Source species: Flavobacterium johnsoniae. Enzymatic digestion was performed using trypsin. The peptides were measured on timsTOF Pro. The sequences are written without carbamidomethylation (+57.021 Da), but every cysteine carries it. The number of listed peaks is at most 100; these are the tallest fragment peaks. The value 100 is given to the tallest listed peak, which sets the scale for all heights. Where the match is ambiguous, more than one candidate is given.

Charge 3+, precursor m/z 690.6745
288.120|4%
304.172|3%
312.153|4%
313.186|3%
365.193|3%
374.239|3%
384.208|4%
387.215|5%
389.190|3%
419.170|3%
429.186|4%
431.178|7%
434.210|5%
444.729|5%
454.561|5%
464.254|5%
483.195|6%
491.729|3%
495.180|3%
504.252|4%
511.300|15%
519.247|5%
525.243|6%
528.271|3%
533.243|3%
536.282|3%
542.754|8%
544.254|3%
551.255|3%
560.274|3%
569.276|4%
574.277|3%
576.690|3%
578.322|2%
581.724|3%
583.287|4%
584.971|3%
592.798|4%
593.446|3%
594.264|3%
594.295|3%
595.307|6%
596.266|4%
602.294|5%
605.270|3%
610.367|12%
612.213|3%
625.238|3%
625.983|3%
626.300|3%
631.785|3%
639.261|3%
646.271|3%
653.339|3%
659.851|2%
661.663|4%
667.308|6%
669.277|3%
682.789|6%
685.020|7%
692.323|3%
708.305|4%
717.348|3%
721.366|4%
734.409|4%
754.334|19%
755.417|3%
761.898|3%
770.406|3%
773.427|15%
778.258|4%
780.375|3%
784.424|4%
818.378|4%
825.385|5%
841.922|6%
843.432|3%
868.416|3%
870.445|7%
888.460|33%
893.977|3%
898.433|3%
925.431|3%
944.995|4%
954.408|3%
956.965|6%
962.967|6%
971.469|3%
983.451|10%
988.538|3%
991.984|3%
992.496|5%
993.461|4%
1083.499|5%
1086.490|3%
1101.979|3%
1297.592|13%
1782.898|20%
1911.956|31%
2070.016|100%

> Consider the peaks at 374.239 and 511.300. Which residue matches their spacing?
The distance between the peaks is 137.061, which fits the residue mass of histidine (H), 137.059.

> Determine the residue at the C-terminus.
Lysine, i.e. K.

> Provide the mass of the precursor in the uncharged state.
2069.002 Da, i.e. (m/z − 1.00728) × 3.

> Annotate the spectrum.
288.120: b3; 365.193: int. HLN; 374.239: y3; 387.215: y6++; 431.178: int. DTVD; 434.210: b8++; 444.729: y7++; 491.729: b9++; 511.300: y4; 533.243: b10-H2O++; 536.282: y9-NH3++; 602.294: y10++; 610.367: y5; 661.663: y17+++; 754.334: b7; 773.427: y6; 780.375: b14++; 870.445: y7-H2O; 888.460: y7; 991.984: y17++; 1083.499: b10; 1297.592: b12; 1782.898: y15; 1911.956: y16; 2070.016: precursor

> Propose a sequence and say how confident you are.
SAETDHLLDTVDYVHLNK, probability 0.99